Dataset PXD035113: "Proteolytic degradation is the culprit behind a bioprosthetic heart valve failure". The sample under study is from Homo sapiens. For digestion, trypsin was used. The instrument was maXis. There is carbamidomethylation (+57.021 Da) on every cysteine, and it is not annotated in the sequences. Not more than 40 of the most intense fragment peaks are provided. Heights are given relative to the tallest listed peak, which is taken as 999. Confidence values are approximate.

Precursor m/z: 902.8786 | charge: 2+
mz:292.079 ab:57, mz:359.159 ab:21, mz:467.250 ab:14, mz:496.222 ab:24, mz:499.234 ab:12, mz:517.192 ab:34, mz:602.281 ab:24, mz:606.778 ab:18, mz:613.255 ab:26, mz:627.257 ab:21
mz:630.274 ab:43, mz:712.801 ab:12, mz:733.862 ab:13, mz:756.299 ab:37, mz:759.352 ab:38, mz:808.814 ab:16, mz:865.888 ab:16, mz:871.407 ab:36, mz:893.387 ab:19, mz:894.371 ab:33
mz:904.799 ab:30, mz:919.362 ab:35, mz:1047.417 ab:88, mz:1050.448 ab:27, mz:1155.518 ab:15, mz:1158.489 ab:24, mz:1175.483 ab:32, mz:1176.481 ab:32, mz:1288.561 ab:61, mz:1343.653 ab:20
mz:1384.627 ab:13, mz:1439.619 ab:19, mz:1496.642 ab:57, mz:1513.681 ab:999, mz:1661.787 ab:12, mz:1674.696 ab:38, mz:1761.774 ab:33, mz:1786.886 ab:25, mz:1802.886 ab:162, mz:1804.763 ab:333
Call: MCPQLQQYEMHGPEG - 0.99
Modified residues: only the fixed ones
Calculated mass: 1803.7379 Da
Intensity explained: 64%
Bonds covered: 9 of 14
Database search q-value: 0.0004
Organism: Homo sapiens
Precursor neutral mass: 1803.743 Da
Peptide ends: one end was not made by the enzyme
Order taken from the database: M1-C2, P3-Q4, G12-G15
Interpreted peaks:
1513.68 → y13+
1047.42 → y9+
1288.56 → y11+
292.08 → b2+
1496.64 → y13-NH3+
630.27 → b5+
756.30 → y7+
919.36 → y8+
517.19 → b4+
894.37 → precursor-NH3++
1176.48 → y10+ M+1
1175.48 → y10+
613.26 → b5-NH3+
496.22 → y5+
602.28 → a5+
359.16 → y4+
627.26 → y6+
499.23 → CPQL internal